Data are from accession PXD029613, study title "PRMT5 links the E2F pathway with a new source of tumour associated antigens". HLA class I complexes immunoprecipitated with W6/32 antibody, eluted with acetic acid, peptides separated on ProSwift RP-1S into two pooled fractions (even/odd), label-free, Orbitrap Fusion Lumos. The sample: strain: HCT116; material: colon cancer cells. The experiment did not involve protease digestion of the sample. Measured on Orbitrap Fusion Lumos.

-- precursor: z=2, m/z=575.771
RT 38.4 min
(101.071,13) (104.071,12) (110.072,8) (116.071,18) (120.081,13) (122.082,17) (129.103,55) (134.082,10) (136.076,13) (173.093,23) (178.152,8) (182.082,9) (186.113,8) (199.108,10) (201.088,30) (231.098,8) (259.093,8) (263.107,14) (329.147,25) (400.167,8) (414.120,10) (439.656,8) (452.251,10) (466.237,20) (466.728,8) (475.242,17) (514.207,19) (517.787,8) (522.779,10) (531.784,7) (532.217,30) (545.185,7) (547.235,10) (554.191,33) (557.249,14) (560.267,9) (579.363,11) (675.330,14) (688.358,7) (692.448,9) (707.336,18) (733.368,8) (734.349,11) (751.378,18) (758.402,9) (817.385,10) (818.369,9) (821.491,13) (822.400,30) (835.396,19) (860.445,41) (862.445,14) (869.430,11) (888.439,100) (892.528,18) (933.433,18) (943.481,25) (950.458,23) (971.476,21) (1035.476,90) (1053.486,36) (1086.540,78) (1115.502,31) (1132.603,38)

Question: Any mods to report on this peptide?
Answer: Yes. Modification(s): oxidation on M8.

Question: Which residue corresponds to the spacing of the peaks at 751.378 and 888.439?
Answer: The spacing comes out at 137.061. That corresponds to histidine (H), residue mass 137.059.

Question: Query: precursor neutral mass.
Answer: Taking the proton mass 1.00728 off the m/z and then multiplying by 2 gives 1149.527 Da.

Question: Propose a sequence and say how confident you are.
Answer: AEQFKFHM(ox)P
Confidence: 99%

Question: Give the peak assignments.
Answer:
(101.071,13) [imm Q] (104.071,12) [?] (110.072,8) [imm H] (116.071,18) [y1] (120.081,13) [imm F] (122.082,17) [?] (129.103,55) [?] (134.082,10) [?] (136.076,13) [?] (173.093,23) [a2] (178.152,8) [?] (182.082,9) [?] (186.113,8) [?] (199.108,10) [y2-CH4SO] (201.088,30) [b2] (231.098,8) [?] (259.093,8) [?] (263.107,14) [y2] (329.147,25) [b3] (400.167,8) [y3] (414.120,10) [?] (439.656,8) [?] (452.251,10) [?] (466.237,20) [?] (466.728,8) [?] (475.242,17) [?] (514.207,19) [?] (517.787,8) [?] (522.779,10) [?] (531.784,7) [?] (532.217,30) [?] (545.185,7) [?] (547.235,10) [y4] (554.191,33) [?] (557.249,14) [?] (560.267,9) [internal KFHM(ox)] (579.363,11) [?] (675.330,14) [y5] (688.358,7) [?] (692.448,9) [?] (707.336,18) [?] (733.368,8) [b6-H2O] (734.349,11) [b6-NH3] (751.378,18) [b6] (758.402,9) [y6-CH4SO] (817.385,10) [?] (818.369,9) [?] (821.491,13) [?] (822.400,30) [y6] (835.396,19) [?] (860.445,41) [a7] (862.445,14) [?] (869.430,11) [?] (888.439,100) [b7] (892.528,18) [?] (933.433,18) [y7-NH3] (943.481,25) [?] (950.458,23) [y7] (971.476,21) [b8-CH4SO] (1035.476,90) [b8] (1053.486,36) [?] (1086.540,78) [?] (1115.502,31) [?] (1132.603,38) [?]
Another precursor seems to contribute: EEAEIIRKY (2+), giving y1 182.082, b2 259.093, y4 579.363, y5 692.448, y6 821.491, y7 892.528